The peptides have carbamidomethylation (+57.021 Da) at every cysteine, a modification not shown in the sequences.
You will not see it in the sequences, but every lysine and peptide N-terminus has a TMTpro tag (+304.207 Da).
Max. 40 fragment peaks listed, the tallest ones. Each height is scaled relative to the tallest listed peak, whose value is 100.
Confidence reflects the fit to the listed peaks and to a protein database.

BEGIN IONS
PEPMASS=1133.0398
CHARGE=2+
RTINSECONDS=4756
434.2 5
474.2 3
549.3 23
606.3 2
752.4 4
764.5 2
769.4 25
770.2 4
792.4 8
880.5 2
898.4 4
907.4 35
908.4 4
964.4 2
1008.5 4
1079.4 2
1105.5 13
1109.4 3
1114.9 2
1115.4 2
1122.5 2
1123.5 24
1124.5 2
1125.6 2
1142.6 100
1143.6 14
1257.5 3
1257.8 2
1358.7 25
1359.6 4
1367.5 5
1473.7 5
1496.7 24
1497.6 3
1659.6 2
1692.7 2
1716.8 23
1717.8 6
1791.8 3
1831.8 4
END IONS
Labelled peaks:
y(4): 474.2
y(7): 769.4
y(8): 898.4
y(10): 1142.6
y(11): 1257.5
y(12): 1358.7
y(13): 1473.7
y(14): 1659.6
y(15): 1716.8
y(16): 1831.8
b(1): 434.2
b(2): 549.3
b(3): 606.3
b(4): 792.4
b(5): 907.4
b(6): 1008.5
b(7): 1123.5
b(9): 1367.5
b(10): 1496.7
b(12): 1692.7
b(13): 1791.8
y(7)-NH3: 752.4
y(8)-H2O: 880.5
y(10)-NH3: 1125.6
b(7)-H2O: 1105.5
y(7)+i: 770.2
b(5)+i: 908.4
y(10)+i: 1143.6
y(12)+i: 1359.6
b(10)+i: 1497.6
y(15)+i: 1717.8
First choice: EDGWDTDPFEPVVQGNR [firm]
Elemental formula: C93[13C]7H146N24[15N]2O34
Theoretical neutral mass: 2264.0670 Da
Share of listed intensity explained: 96%
Bonds covered: 11 of 16
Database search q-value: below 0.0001
Species: Streptomyces formicae
Residues whose order the peaks leave open: P8-F9, P11-V12, Q14-R17

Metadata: organism=Streptomyces formicae. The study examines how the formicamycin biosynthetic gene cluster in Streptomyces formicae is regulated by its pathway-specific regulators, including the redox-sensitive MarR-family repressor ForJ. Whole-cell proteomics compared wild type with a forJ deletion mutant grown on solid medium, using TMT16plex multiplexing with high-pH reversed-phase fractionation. Proteolytic enzyme: trypsin. The spectra come from Orbitrap Eclipse, and fragmentation was by CID. The fragment scans are low resolution (about ±0.5 m/z).